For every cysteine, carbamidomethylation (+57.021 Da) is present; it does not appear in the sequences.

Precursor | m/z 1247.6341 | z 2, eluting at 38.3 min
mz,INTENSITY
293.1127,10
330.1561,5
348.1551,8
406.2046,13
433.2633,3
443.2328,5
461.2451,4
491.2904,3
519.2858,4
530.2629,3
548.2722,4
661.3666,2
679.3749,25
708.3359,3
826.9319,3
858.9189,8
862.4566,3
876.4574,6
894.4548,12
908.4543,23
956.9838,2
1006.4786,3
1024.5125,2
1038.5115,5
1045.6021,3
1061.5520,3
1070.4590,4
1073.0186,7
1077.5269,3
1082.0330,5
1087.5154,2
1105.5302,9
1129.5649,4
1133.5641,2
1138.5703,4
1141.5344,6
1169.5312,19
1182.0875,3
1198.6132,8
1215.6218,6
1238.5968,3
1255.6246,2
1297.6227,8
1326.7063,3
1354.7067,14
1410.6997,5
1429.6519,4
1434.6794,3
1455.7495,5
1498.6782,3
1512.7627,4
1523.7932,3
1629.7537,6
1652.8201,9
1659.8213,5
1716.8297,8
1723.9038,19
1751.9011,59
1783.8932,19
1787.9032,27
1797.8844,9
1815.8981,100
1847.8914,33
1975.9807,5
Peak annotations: 679.3749 = y6; 1847.8914 = y18; 1975.9807 = y19 +K; 293.1127 = b2 +YE; 406.2046 = b3 +L; 519.2858 = b4 +L; 1061.5520 = b9; 1198.6132 = b10 +H; 1255.6246 = b11 +G; 1354.7067 = b12 +V; 1455.7495 = b13 +T; 1512.7627 = b14 +G; 1659.8213 = b15 +M(ox); 1716.8297 = b16 +G; 858.9189 = b16(2+); 1815.8981 = b17 +V; 908.4543 = b17(2+); 956.9838 = b18(2+) +P; 1038.5115 = b19(2+) +Y; 1082.0330 = b20(2+) +S; 1138.5703 = b21(2+) +I; 1182.0875 = b22(2+) +S; 661.3666 = y6-H2O; 1783.8932 = y18-CH4SO; 1238.5968 = b11-NH3; 1751.9011 = b17-CH4SO; 1797.8844 = b17-H2O; 1073.0186 = b20-H2O(2+); 1129.5649 = b21-H2O(2+); 491.2904 = a4; 1326.7063 = a12; 1787.9032 = a17; 348.1551 = int PYS; 548.2722 = int PYSIS
Rank 1: YELLKPTSEHGVTGM(ox)GVPYSISI
Confidence in the match: confident
Elemental formula: C112H176N26O36S
Precursor mass error: +3.0 ppm
Backbone bonds with an ion: 18 of 22
Neutral mass: 2493.254 Da
Order taken from the database: Y1-E2, P6-E9

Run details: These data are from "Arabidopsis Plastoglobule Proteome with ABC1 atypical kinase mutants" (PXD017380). The biological material was derived from Arabidopsis thaliana. Sample details: strain: Col-0; time: 2.5 weeks growth; medium: soil, 16 hour photoperiod. Peptides were generated by digestion with trypsin. The mass spectrometer used for acquisition was Q Exactive.